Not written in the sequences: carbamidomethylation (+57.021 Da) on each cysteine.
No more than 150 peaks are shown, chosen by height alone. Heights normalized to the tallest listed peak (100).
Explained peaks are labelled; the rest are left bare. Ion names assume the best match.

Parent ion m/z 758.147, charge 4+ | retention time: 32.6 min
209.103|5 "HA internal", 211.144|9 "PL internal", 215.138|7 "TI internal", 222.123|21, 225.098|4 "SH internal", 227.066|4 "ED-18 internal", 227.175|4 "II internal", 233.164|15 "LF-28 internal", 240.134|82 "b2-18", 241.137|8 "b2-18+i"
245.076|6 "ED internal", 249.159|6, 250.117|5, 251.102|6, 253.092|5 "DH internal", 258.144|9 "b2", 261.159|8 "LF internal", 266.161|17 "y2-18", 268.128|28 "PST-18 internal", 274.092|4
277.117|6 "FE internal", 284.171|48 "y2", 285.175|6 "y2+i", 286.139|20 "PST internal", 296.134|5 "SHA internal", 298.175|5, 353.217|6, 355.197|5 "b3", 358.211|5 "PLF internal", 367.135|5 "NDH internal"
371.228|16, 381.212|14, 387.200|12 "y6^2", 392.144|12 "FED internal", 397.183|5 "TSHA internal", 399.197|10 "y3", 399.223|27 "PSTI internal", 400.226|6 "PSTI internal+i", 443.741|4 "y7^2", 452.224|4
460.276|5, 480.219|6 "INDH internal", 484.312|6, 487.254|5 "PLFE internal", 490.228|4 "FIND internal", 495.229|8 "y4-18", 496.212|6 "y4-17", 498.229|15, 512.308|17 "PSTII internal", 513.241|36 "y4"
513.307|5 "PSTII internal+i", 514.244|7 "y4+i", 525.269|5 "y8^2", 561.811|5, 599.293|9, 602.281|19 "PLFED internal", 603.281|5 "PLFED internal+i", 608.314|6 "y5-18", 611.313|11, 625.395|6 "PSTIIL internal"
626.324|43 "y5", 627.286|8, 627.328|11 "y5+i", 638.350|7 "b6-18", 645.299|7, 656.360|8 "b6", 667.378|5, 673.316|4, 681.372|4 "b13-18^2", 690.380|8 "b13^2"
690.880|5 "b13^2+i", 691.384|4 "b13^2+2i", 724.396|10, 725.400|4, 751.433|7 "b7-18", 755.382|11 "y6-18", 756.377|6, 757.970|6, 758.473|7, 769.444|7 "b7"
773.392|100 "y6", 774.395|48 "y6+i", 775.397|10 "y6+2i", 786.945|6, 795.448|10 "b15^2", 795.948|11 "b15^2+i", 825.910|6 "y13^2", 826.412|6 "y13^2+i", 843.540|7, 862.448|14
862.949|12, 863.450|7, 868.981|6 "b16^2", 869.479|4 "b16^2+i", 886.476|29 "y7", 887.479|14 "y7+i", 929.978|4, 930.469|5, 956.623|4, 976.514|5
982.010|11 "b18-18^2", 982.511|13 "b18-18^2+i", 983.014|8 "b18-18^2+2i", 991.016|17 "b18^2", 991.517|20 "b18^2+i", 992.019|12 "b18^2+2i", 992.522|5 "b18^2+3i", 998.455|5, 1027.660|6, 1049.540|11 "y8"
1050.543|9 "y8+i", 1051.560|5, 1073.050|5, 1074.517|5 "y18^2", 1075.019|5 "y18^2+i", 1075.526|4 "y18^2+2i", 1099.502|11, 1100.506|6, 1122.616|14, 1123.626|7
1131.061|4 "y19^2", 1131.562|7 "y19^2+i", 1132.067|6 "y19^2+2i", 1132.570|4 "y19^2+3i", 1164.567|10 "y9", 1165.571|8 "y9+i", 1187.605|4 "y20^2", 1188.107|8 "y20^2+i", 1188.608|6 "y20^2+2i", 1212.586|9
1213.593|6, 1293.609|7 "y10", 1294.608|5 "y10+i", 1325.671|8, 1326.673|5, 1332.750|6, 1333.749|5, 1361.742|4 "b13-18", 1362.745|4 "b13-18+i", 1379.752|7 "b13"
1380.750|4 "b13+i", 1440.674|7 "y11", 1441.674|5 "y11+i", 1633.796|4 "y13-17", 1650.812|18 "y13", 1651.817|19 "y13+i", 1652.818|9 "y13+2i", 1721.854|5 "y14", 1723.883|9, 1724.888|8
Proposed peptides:
#1 EKPSTIILTTSHAPLFEDYIFINDHK 0.99
Modifications: none
Elemental formula: C140H213N33O42
Calculated mass: 3028.5546 Da
Share of listed intensity explained: 76%
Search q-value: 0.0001
From protein: AMMECR1 domain protein (Cthe_1168, A3DEM1)
Species: Acetivibrio thermocellus
Neutral mass: 3028.559 Da
Order not shown by the fragments: E1-K2, S4-I6, T9-H12, P14-L15, H25-K26

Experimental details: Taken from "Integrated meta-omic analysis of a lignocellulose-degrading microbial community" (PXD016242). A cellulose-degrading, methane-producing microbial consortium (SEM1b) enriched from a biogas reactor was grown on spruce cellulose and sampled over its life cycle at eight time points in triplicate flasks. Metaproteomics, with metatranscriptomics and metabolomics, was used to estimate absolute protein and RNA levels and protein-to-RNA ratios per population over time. The digesting enzyme was trypsin. Instrument: Q Exactive (fragmentation by HCD).